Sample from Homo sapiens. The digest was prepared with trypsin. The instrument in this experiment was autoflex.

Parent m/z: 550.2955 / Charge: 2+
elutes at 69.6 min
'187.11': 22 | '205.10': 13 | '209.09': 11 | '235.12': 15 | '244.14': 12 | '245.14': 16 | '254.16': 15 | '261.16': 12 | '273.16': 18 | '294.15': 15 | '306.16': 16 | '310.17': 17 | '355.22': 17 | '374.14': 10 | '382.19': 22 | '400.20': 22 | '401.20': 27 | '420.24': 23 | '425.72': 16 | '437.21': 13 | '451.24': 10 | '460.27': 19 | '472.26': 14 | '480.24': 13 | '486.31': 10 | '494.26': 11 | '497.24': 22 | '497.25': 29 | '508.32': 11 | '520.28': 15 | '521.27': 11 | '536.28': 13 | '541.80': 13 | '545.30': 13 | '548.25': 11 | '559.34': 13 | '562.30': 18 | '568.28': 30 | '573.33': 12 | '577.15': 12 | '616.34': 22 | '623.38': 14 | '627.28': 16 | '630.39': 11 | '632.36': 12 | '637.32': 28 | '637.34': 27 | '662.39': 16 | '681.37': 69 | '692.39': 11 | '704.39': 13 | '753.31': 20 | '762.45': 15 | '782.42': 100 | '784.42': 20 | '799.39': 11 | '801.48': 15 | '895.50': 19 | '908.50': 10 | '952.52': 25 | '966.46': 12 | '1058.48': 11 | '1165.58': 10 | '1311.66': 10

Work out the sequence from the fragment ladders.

Precursor at m/z 550.2955 and 2+, hence neutral mass 1098.576 Da.

The y-ion series, read from the C-terminus, with a start of 19.018 (water plus a proton):
y(n) 400.20: +381.18 = a gap, left open
y(n) 497.25: +97.05 = P
y(n) 568.28: +71.03 = A
y(n) 681.37: +113.09 = L/I
y(n) 782.42: +101.05 = T
y(n) 895.50: +113.08 = L/I
y(n) 952.52: +57.02 = G
Going from the last y ion to the whole peptide (MH+): 147.06 = F

These singly charged ions give only part of the sequence: FGLTLAP<gap 381.18>. Read L as L or I.

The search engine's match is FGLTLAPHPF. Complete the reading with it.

The gap of 381.18 is HPF, calculated 381.180.
Whole peptide: calculated 1098.586 Da, measured 1098.576.

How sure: 99%
What each peak is: 782.42 = y(7) | 681.37 = y(6) | 568.28 = y(5) | 497.25 = y(4) | 952.52 = y(9) | 400.20 = y(3) | 382.19 = y(3)-H2O | 895.50 = y(8) | 205.10 = b(2)